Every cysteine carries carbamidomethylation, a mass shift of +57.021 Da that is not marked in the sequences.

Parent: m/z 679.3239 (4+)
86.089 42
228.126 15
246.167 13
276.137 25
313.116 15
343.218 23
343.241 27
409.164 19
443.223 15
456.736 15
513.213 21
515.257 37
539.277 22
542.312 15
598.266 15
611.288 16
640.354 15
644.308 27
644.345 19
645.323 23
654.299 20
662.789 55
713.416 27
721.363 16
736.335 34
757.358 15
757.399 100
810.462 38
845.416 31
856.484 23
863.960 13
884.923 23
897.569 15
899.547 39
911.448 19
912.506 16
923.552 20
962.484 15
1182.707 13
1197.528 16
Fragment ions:
757.40,y7
856.48,y8 +V
662.79,b11++
736.34,b12++ +F
654.30,b11-NH3++
Ranking: {"DHNYSLEHTVQFLNCVLEGDPVK": "tentative"}
Observed mass: 2713.266 Da

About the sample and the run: Sample source (organism): Homo sapiens. Sample conditions: strain: induced pluripotent stem cell line 606A1, passage 46; material: cell lysate. The proteins had been digested by trypsin. Instrument = TripleTOF 5600.